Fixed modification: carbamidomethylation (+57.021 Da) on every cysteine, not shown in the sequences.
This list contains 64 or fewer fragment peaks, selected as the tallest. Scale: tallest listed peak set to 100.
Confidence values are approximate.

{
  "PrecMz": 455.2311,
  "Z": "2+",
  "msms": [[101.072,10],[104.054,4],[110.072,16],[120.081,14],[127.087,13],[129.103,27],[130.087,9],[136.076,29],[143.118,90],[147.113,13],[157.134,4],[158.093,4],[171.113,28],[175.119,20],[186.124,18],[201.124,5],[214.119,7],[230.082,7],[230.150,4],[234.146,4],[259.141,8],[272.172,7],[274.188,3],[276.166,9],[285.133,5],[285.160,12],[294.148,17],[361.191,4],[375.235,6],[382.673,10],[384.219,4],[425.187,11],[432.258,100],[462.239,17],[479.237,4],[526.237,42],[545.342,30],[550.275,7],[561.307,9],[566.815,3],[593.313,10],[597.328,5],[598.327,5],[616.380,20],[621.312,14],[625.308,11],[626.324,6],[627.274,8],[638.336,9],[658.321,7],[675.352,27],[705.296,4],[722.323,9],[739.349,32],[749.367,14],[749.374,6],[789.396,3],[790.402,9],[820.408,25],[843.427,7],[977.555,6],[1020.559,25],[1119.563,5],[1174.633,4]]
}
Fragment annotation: 147.113 y1 | 294.148 y2 | 425.187 y3 | 526.237 y4 | 625.308 y5 | 739.349 y6 | 171.113 b2 | 285.160 b3 | 384.219 b4 | 129.103 y1-H2O | 130.087 y1-NH3 | 230.150 y2-CH4SO | 361.191 y3-CH4SO | 462.239 y4-CH4SO | 561.307 y5-CH4SO | 675.352 y6-CH4SO | 722.323 y6-NH3 | 143.118 a2 | 104.054 M immonium
Hits: {"GLNVTMM[Oxidation]K": 0.95}
Elemental formula: C37H68N10O12S2; Monoisotopic mass: 908.4460 Da; Mass error: +1.9 ppm; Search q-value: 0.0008; Observed mass: 908.448 Da; Stretches of unproven order: G1-L2

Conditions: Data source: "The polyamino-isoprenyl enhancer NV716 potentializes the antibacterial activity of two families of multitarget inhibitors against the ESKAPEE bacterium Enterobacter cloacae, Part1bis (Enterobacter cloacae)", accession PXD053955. Organism(s): Enterobacter cloacae. The sample: strain: ATCC 23355; material: cell lysate; extract: streptavidin enrichment of click-labelled proteins. Digestion protease: trypsin. Recorded on Q Exactive Plus. The peak lists were processed by MaxQuant, which moves fragments of known charge to their 1+ m/z.